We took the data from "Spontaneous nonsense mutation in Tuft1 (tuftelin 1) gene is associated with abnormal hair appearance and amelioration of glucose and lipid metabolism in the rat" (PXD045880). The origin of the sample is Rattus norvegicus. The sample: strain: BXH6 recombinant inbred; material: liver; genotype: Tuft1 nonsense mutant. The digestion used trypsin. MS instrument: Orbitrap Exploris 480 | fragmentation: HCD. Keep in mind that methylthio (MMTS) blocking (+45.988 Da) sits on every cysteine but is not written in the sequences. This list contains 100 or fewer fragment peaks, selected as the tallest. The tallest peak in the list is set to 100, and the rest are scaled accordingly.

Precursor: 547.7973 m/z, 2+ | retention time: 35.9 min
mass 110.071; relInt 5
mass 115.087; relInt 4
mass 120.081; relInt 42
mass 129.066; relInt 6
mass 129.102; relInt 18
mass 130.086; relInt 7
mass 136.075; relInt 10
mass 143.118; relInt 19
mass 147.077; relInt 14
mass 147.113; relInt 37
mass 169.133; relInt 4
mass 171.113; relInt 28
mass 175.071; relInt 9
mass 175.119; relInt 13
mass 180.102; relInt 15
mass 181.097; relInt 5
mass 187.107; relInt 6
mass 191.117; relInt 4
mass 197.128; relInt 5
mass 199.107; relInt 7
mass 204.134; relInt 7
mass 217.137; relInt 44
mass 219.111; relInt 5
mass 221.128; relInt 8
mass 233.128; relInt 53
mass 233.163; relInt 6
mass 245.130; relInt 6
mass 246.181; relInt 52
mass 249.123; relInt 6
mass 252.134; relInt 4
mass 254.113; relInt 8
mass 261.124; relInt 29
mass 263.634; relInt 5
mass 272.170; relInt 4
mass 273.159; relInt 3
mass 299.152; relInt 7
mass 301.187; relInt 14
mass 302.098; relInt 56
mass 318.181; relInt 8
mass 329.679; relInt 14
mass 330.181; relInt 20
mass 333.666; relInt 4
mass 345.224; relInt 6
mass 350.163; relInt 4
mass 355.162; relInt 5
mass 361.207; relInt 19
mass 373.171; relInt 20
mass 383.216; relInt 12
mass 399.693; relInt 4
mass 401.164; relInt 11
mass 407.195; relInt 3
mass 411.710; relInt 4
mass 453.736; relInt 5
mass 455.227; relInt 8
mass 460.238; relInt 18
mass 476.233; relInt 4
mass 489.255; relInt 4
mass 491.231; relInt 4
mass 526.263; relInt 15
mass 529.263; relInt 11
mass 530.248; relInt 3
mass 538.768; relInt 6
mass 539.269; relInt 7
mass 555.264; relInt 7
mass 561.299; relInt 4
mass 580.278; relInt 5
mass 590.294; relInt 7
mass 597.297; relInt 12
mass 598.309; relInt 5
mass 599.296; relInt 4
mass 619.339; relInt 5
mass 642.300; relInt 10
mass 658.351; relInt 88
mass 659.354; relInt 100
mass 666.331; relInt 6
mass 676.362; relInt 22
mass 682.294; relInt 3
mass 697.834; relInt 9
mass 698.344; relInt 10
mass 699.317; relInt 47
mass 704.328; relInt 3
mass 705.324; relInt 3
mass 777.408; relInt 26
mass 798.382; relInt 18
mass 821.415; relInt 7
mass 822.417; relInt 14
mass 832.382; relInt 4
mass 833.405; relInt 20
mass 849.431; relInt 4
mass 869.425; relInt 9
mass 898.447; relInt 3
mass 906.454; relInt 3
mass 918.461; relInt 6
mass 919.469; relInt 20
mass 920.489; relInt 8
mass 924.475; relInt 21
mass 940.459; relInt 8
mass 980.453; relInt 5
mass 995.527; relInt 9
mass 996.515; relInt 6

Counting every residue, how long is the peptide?
It has 11 residues.

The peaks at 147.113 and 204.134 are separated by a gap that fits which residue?
The match is glycine (G): gap 57.021, residue mass 57.021.

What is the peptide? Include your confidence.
{"VAFTGSTQVGK": "99%"}

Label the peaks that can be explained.
120.081 [immonium F] | 129.102 [y1-18] | 130.086 [y1-17] | 143.118 [a2] | 147.113 [y1] | 171.113 [b2] | 187.107 [y2-17] | 204.134 [y2] | 318.181 [b3] | 329.679 [y7-18^2] | 453.736 [y9-18^2] | 489.255 [y10-18^2] | 619.339 [y6] | 658.351 [y7-18] | 676.362 [y7] | 777.408 [y8] | 924.475 [y9]
Likely co-fragmented peptide: MLPTAGQAAVGSGDAHR/3 at m/z 546.94, with 175.119 [y1] | 245.130 [b2] | 383.216 [y3] | 555.264 [y5] | 699.317 [y7] | 798.382 [y8] | 869.425 [y9] | 940.459 [y10]